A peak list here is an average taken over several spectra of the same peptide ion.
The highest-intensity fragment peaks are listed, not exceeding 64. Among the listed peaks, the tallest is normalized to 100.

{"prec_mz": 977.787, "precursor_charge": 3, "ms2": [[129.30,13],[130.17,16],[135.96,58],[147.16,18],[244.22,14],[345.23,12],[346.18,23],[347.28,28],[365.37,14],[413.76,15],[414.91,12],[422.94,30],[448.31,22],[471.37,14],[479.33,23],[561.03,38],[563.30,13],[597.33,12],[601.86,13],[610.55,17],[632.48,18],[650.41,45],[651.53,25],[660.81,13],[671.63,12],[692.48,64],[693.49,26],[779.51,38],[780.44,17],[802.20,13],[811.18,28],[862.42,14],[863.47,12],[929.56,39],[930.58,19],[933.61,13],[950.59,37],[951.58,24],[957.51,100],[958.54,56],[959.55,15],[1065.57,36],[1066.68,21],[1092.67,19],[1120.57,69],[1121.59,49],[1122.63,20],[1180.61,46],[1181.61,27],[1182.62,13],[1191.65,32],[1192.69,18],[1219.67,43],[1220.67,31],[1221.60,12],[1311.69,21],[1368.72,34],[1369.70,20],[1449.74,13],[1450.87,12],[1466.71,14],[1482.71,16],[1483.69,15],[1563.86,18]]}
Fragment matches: 130.17 y1-NH3; 135.96 imm(Y); 147.16 y1; 347.28 y3; 422.94 b7²⁺; 448.31 y4; 479.33 b8²⁺; 561.03 b9²⁺; 563.30 b4; 610.55 b10²⁺; 650.41 b5; 651.53 b5 iso1; 660.81 b11²⁺; 692.48 y6; 693.49 y6 iso1; 779.51 y7; 780.44 y7 iso1; 811.18 b14²⁺; 950.59 y9; 951.58 y9 iso1; 957.51 b8; 958.54 b8 iso1; 1065.57 y10; 1066.68 y10 iso1; 1120.57 b9 or b20²⁺; 1180.61 y11; 1181.61 y11 iso1; 1191.65 a10; 1219.67 b10; 1220.67 b10 iso1; 1311.69 y12; 1368.72 y13; 1369.70 y13 iso1; 1449.74 b12; 1450.87 b12 iso1; 1482.71 y14; 1483.69 y14 iso1; 1563.86 b13
ID: ERYNSPPIYVTENGMDDGNSPFTSIK, 99%
Chemical formula: C127H191N33O45S | Intensity explained: 73% | Stretches of unproven order: E1-N4, G18-N19, P21-F22, S24-I25

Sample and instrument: Sample origin: Zea mays. Fragmentation | HCD. Fragments were measured at unit resolution, so match them within 0.5 m/z.